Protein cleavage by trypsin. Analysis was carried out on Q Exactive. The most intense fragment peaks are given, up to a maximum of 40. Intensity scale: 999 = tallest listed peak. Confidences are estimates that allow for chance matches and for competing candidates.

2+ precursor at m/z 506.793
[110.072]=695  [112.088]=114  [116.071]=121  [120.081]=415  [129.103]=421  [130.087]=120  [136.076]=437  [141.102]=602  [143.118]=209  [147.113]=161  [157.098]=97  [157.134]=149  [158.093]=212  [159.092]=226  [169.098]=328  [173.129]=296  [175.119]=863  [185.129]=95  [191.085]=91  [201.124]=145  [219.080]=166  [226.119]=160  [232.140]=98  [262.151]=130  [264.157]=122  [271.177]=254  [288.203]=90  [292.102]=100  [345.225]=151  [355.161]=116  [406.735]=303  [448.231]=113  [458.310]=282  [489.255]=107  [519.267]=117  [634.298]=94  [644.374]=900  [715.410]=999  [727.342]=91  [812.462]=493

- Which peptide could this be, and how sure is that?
  #1 ISPAGEILGR: 99%

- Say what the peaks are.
  112.088 is imm R-NH3, 141.102 is int(PA-CO), 158.093 is y1-NH3, 169.098 is int(PA), 173.129 is a2, 175.119 is y1, 201.124 is b2, 226.119 is int(PAG), 232.140 is y2, 345.225 is y3, 355.161 is int(PAGE), 406.735 is y8^2+, 458.310 is y4, 644.374 is y6, 715.410 is y7, 812.462 is y8

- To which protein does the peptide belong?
  Calcium homeostasis protein Regucalcin (NCU00326, U9WGW9), residues 237 to 246.

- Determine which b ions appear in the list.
  b2.